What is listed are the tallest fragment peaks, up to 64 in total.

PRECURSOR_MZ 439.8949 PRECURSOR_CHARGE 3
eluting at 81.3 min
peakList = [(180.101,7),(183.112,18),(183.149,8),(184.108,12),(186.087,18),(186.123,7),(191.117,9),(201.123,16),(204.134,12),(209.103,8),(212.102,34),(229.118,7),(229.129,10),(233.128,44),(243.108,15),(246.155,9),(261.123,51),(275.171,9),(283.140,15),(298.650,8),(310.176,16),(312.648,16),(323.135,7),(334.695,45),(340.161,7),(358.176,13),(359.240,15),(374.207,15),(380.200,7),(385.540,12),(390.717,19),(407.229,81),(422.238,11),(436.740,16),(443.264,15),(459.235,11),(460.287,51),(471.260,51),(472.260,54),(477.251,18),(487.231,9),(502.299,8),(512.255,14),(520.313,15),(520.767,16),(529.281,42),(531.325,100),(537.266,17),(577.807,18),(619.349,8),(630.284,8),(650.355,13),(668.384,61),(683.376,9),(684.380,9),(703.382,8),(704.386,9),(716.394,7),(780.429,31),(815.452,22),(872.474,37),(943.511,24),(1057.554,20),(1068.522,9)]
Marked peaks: 531.325 is y5 | 668.384 is y6 | 472.260 is y9^2+ | 261.123 is b2 | 460.287 is y4 | 334.695 is y6^2+ | 233.128 is a2 | 529.281 is y10^2+ | 872.474 is y8 | 212.102 is internal PN | 943.511 is y9 | 815.452 is y7 | 1057.554 is y10 | 186.087 is internal NA | 577.807 is y11^2+ | 520.767 is y10-NH3^2+ | 436.740 is y8^2+ | 359.240 is y3 | 443.264 is y4-NH3 | 283.140 is internal PNA | 243.108 is internal NAG | 184.108 is internal PN-CO | 385.540 is y11^3+ | 229.129 is y2-NH3 | 246.155 is y2 | 487.231 is internal PNAGF | 209.103 is internal HA | 340.161 is internal PNAG
ID: YPNAGFHATLAR [99%]
Molecular formula: C60H88N18O16; Precursor error: +0.2 ppm; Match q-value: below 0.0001; Source protein: HD domain-containing protein (CT1400, Q8KCL5); Protein's organism: Chlorobaculum tepidum; Precursor neutral mass: 1316.663 Da

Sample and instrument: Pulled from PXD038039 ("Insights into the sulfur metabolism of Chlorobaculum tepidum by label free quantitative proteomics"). The sample derives from Chlorobaculum tepidum TLS. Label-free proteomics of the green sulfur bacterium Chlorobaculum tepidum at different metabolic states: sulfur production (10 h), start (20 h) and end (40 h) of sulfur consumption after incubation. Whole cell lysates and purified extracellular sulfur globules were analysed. Recorded for this sample: material: whole cell lysate; time: 40 hours post incubation. Proteolytic enzyme: trypsin. The fragments were produced by HCD.